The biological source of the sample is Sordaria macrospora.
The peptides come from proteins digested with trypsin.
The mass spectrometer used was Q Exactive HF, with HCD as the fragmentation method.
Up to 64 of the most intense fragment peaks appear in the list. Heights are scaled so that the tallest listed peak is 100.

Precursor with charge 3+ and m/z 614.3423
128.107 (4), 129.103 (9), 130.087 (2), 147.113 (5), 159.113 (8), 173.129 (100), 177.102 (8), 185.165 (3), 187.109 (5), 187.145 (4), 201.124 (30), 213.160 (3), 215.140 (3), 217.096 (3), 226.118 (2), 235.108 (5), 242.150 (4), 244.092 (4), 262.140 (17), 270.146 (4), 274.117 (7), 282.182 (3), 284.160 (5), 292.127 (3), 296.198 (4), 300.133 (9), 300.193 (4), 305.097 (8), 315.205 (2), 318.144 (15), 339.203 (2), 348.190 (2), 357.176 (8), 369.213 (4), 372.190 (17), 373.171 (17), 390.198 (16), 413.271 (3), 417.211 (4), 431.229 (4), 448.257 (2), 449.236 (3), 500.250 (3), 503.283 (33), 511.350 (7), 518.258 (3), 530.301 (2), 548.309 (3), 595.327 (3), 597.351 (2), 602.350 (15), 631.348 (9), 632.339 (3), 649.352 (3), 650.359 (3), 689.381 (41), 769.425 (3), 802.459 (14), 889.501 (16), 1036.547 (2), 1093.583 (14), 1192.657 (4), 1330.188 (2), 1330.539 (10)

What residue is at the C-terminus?
Residue: lysine (K).

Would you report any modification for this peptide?
Negative.

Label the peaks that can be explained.
147.11 y1
262.14 y2
390.20 y3
503.28 y4
602.35 y5
689.38 y6
802.46 y7
889.50 y8
1093.58 y10
1192.66 y11
201.12 b2
348.19 b3
649.35 b6
129.10 y1-H2O
130.09 y1-NH3
372.19 y3-H2O
373.17 y3-NH3
417.21 b4-H2O
518.26 b5-H2O
631.35 b6-H2O
173.13 a2
159.11 internal SV-CO
185.17 internal LV-CO
187.11 internal SV
187.15 internal TL-CO
213.16 internal LV
215.14 internal TL
217.10 internal FS-H2O
235.11 internal FS
242.15 internal IQ
244.09 internal QD
274.12 internal GFS-H2O
282.18 internal ISV-H2O
292.13 internal GFS
300.19 internal ISV
357.18 internal IQD
449.24 internal FSTL

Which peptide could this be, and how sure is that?
TVFSTLVGFSISVIQDK
Certainty: near certain, 99%
Also possible: none